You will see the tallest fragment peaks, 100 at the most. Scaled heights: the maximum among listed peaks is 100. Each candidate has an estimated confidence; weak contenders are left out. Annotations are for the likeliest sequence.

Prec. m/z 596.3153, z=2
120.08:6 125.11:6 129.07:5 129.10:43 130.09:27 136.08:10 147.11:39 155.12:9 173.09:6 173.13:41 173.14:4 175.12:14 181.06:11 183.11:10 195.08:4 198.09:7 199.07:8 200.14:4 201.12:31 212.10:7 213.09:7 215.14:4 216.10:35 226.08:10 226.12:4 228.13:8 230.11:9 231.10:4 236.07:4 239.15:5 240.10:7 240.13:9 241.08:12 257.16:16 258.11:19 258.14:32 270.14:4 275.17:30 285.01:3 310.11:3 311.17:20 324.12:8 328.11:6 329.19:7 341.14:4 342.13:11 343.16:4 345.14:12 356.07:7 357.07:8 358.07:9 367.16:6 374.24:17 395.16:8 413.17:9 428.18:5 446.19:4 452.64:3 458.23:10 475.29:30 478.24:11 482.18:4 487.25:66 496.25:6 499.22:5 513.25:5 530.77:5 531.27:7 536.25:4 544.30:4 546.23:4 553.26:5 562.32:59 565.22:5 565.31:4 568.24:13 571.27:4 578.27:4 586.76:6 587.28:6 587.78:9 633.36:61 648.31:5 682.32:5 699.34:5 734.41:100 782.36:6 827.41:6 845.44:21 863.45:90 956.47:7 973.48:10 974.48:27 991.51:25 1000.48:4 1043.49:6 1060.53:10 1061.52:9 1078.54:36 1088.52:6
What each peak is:
147.11: y1
275.17: y2
374.24: y3
475.29: y4
562.32: y5
633.36: y6
734.41: y7
863.45: y8
991.51: y9
496.25: y9(2+)
1078.54: y10
201.12: b2
329.19: b3
458.23: b4
129.10: y1-18
130.09: y1-17
257.16: y2-18
258.14: y2-17
544.30: y5-18
845.44: y8-18
973.48: y9-18
974.48: y9-17
487.25: y9-18(2+)
1060.53: y10-18
1061.52: y10-17
530.77: y10-18(2+)
183.11: b2-18
311.17: b3-18
699.34: b7-18
173.13: a2
173.09: TA internal
198.09: SQ-18 internal
200.14: VQ-28 internal
213.09: ET-18 internal
216.10: SQ internal
228.13: VQ internal
230.11: QE-28 internal
231.10: ET internal
240.10: QE-18 internal
258.11: QE internal
345.14: SQE internal
446.19: SQET internal
ID: LSQETASTVQK, probability 99%
Mods: none
Chemical formula: C49H86N14O20
Calculated mass: 1190.6143 Da
Precursor error: +1.5 ppm
Intensity explained: 73%
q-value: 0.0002
Protein: Microtubule-actin cross-linking factor 1, isoforms 1/2/3/4 (Macf1, Q9QXZ0)
Protein positions: 3057-3067
Species: Mus musculus
Order taken from the database: none

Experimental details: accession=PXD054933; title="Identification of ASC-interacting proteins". Sampled organism(s): Mus musculus. Immunoprecipitation-mass spectrometry with an anti-ASC antibody was used to find proteins that interact with ASC during NLRP3 inflammasome stimulation. Wild-type and Asc knockout mouse bone marrow-derived macrophages were stimulated with LPS and ATP. The knockout IP serves as the background control. Experimental condition: material: bone marrow-derived macrophages; genotype: wild type; treatment: LPS plus ATP; dose: LPS 500 ng/mL, ATP 5 mM; extract: anti-ASC immunoprecipitation. Protein cleavage by trypsin. The measurements used Q Exactive HF as the mass spectrometer and HCD for fragmentation.